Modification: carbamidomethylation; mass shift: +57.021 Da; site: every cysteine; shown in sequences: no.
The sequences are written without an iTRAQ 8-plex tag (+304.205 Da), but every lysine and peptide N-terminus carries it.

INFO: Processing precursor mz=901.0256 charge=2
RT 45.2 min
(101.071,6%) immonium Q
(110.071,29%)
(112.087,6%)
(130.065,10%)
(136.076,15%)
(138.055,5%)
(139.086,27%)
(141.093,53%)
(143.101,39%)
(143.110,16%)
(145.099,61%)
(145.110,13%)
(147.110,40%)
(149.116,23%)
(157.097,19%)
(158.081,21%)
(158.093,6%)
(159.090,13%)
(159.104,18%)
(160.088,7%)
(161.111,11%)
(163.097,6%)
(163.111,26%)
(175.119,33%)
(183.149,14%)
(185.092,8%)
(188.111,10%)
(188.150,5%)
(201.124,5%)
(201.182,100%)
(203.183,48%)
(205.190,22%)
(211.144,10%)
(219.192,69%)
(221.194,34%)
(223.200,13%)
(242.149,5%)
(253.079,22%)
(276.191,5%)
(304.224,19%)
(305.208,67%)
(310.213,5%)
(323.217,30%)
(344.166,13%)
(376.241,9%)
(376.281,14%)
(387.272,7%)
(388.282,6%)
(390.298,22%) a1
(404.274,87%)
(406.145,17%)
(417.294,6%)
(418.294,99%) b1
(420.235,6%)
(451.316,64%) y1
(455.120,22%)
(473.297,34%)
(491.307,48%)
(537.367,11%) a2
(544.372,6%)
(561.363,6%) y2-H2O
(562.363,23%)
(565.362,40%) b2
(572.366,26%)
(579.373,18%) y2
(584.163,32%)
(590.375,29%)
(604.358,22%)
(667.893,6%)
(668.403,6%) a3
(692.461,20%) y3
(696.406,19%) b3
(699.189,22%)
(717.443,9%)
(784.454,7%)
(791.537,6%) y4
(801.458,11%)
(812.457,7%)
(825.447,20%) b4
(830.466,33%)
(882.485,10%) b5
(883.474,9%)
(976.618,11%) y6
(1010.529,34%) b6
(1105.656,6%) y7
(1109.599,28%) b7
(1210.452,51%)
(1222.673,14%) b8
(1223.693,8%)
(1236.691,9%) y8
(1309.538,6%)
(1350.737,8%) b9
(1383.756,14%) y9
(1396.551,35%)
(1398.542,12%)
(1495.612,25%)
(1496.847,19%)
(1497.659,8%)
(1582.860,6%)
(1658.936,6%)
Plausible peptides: {"LFMEGQVIQK": "firm, 99%"}
Intensity explained: 22%
Cleavages seen: 9 of 9
Source protein: General transcription factor IIF subunit 2 (C7M84_012035, A0A423SZS0)
Location: 105-114
Neutral mass: 1800.037 Da

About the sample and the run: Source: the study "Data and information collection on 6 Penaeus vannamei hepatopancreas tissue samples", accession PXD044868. Material from Penaeus vannamei was analysed. For digestion, trypsin was used. For these measurements the instrument was Q Exactive HF.